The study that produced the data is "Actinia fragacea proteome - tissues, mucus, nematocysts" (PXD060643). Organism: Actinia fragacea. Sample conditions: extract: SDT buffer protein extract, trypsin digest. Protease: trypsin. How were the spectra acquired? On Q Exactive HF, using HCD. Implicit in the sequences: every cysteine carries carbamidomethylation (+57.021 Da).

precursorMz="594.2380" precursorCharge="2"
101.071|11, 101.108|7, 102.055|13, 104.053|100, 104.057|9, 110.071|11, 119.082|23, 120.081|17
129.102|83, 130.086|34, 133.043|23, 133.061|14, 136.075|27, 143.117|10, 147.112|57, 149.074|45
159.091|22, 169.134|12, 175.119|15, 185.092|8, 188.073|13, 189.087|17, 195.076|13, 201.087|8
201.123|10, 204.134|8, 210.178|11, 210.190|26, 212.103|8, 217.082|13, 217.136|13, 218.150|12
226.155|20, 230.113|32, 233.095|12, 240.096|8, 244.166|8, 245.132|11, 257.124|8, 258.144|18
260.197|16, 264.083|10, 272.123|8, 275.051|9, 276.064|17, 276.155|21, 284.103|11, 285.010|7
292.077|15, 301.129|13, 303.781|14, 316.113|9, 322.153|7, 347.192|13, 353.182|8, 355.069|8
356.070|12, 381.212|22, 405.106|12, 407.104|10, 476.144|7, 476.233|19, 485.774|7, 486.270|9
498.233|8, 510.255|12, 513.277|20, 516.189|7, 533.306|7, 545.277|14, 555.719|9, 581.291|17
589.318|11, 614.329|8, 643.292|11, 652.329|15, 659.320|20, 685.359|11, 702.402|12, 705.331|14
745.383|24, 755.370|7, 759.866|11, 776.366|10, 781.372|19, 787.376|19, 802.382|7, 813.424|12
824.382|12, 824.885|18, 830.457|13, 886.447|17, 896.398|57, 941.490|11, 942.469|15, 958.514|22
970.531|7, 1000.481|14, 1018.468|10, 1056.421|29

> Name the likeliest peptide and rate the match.
1. MCDEAAEYAK: 0.99

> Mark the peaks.
- Imm-M, 104.053
- y1-H2O, 129.102
- y8, 896.398
- y1, 147.112
- y1-NH3, 130.086
- y9, 1056.421
- Imm-Y, 136.075
- Imm-C(cam), 133.043
- y3, 381.212
- y7, 781.372
- y5, 581.291
- b2, 292.077
- y6, 652.329
- Imm-E, 102.055
- y4, 510.255
- y2, 218.150
- int CDE, 405.106
- y2-NH3, 201.123
- b3, 407.104
- a2, 264.083
- int DEA, 316.113
- int EAA, 272.123
- Imm-K, 101.108
- int CDEA, 476.144

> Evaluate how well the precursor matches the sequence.
The theoretical m/z is 594.2390, which gives an error of -1.7 ppm.